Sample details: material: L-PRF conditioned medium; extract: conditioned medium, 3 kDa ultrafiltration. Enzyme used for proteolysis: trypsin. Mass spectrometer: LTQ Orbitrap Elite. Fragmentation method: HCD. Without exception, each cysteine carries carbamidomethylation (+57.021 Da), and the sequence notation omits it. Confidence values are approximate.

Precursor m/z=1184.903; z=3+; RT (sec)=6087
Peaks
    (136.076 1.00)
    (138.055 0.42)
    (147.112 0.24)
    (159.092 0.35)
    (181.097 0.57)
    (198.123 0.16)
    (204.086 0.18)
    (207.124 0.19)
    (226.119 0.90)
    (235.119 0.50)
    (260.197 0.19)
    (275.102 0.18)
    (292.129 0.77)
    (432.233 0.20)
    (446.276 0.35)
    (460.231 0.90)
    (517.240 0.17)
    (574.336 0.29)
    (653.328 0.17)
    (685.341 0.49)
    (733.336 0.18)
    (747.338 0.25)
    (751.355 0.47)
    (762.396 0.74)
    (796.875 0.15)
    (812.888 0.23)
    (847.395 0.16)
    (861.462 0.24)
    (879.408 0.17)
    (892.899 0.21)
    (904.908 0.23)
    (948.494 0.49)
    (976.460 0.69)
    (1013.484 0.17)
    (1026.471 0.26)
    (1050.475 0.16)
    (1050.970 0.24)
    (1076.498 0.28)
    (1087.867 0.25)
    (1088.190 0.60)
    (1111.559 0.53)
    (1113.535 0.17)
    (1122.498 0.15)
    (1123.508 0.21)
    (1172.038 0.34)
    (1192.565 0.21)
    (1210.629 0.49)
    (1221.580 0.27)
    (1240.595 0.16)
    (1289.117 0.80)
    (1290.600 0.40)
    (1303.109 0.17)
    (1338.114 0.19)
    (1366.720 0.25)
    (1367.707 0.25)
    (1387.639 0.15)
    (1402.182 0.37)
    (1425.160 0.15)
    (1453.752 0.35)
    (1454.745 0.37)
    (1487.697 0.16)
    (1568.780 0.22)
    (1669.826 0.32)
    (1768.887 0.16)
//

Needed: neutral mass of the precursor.
In daltons, 3551.687, from (m/z − 1.00728) × 3.

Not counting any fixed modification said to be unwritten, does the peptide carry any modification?
None to report.

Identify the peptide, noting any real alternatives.
YQPQPHPQPPPYGHCVTDSGVVYSVGMQWLK (very strong, 99%)

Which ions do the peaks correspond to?
imm(Y) = 136.076; y1 = 147.112; imm(W) = 159.092; internal-QP-CO = 198.123; internal-PH-CO = 207.124; internal-QP = 226.119; internal-PH = 235.119; y2 = 260.197; b2-NH3 = 275.102; b2 = 292.129; y3 = 446.276; internal-PQPH = 460.231; b4 = 517.240; y4 = 574.336; internal-PQPHPQ = 685.341; b6-H2O = 733.336; b6 = 751.355; y6 = 762.396; b14++ = 812.888; y7 = 861.462; b15++ = 892.899; y8 = 948.494; b8 = 976.460; b18++ = 1050.475; b18++ isotope = 1050.970; y9 = 1111.559; b20++ = 1122.498; b21++ = 1172.038; y10 = 1210.629; b22++ = 1221.580; y22++ = 1240.595; y23++ = 1289.117; b23++ = 1303.109; b24-NH3++ = 1338.114; y12 = 1366.720; b25-NH3++ = 1387.639; y13 = 1453.752; y13 isotope = 1454.745; b13 = 1487.697; y14 = 1568.780; y15 = 1669.826; y16 = 1768.887

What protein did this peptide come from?
Fibronectin (FN1, P02751), residues 294 to 324.

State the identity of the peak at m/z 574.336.
m/z 574.336 represents y4, namely the last 4 residues (QWLK), charge 1+.

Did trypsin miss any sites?
Missed cleavages: none.